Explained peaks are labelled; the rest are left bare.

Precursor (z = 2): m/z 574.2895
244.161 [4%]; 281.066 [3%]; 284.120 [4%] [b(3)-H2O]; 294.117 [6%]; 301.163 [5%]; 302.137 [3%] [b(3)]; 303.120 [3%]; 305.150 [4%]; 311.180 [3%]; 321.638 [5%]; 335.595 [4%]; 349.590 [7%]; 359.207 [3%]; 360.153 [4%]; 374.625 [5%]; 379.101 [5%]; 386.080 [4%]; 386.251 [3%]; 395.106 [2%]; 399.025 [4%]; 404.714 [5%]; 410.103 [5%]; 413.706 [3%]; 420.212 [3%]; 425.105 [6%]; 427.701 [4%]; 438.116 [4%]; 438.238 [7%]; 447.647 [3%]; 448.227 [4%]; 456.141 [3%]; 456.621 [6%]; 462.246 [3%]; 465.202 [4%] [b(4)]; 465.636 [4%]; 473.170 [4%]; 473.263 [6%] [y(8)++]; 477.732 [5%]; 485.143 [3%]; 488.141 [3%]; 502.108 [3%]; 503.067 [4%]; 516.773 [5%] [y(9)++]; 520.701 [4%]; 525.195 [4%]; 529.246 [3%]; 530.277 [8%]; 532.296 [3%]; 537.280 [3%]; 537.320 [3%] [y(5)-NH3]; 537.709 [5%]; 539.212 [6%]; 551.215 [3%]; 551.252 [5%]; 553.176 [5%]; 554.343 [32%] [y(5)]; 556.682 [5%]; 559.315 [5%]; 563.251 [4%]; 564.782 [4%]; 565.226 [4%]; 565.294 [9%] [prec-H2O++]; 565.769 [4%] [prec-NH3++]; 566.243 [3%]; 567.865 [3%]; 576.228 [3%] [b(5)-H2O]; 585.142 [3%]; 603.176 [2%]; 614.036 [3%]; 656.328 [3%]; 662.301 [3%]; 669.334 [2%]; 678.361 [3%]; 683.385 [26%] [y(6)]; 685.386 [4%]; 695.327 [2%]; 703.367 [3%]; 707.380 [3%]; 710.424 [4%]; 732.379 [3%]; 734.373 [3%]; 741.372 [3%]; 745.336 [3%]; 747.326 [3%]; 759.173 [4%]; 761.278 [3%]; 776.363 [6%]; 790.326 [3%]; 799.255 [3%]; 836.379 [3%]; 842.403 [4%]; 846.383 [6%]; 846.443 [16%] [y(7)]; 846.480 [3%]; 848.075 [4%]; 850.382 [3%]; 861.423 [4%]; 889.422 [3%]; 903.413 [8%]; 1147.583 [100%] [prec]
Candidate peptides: {"DSVYEPGRPK": 0.99}
Modified residues: none
Formula: C50H78N14O17
Mass error: -2.2 ppm
Intensity explained: 39%
Protein: DNA ligase (ATP) (CCNA_03725, A0A0H3CCB2)
Residues: 390-399
Taxon: Caulobacter vibrioides

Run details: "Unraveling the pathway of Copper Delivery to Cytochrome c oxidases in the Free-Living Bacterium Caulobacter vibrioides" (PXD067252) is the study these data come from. Sample organism: Caulobacter vibrioides NA1000. The sample: strain: NA1000; material: whole cells. The proteins had been digested by trypsin. Spectra from timsTOF Pro.